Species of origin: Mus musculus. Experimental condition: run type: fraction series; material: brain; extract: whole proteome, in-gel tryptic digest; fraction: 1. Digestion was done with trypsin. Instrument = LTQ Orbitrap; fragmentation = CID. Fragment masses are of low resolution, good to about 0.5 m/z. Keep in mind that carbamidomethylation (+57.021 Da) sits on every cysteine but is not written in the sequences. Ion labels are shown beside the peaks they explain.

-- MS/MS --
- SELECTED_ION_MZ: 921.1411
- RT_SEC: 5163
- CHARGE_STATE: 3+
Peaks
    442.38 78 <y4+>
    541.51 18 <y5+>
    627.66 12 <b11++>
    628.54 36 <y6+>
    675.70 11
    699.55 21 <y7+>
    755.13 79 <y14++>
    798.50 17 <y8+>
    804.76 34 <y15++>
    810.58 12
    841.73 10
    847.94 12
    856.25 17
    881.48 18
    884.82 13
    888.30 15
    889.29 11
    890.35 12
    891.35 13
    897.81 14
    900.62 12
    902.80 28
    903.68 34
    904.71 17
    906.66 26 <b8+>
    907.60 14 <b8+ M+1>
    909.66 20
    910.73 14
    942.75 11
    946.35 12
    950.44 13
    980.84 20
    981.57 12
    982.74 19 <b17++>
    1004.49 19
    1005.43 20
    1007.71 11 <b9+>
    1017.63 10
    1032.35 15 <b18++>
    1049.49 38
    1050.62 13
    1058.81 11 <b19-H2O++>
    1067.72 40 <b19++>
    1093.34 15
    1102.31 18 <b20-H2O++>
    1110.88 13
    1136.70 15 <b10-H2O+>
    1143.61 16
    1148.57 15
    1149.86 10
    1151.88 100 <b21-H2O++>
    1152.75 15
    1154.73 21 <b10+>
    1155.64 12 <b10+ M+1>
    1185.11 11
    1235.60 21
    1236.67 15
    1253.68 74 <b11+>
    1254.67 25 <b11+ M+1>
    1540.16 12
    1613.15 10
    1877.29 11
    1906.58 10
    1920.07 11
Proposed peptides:
  QESSLFTLTFVPYGYTEVASVPVAR (confidence 0.90)
Mods: none; Elemental formula: C128H193N29O39; Monoisotopic mass: 2760.4010 Da; Intensity explained: 52%; Backbone bonds with an ion: 9 of 24; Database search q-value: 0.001